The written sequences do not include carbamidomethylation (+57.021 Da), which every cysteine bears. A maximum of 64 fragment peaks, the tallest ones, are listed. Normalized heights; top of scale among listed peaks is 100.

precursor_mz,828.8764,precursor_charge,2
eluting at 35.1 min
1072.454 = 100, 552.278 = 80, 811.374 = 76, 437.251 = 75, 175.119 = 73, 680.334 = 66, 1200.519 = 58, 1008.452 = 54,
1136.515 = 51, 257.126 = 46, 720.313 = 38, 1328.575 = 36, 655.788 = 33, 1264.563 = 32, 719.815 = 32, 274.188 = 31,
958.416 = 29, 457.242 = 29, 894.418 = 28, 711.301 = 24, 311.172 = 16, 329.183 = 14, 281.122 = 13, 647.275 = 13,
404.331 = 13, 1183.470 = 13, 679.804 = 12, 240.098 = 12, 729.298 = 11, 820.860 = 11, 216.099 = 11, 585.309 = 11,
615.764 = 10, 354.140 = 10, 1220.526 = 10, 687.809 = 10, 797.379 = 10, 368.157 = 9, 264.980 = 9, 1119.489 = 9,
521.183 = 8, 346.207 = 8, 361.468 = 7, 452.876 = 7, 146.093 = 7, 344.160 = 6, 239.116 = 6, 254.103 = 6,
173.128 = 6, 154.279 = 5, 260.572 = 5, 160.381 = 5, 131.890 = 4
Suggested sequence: LSQQQNM(+15.99)MQDYVR, 0.98
Monoisotopic mass: 1655.7396 Da
Precursor error: -0.8 ppm
Protein's organism: Homo sapiens
Assignments: {"a2": 173.128, "y1": 175.119, "int. SQ": 216.099, "int. QQ": 257.126, "y2": 274.188, "b3-H2O": 311.172, "b3": 329.183, "int. SQQ": 344.160, "y3": 437.251, "b4": 457.242, "int. QNM(+15.99)M": 521.183, "y4": 552.278, "b5": 585.309, "y10-H2O²⁺": 655.788, "y5": 680.334, "y11-H2O²⁺": 719.815, "y11-NH3²⁺": 720.313, "y6": 811.374, "y7-CH4SO": 894.418, "y7": 958.416, "y8-CH4SO": 1008.452, "y8": 1072.454, "y9-CH4SO": 1136.515, "y9": 1200.519, "y10": 1328.575}

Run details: The sample is from Homo sapiens. Fragmentation was done with HCD.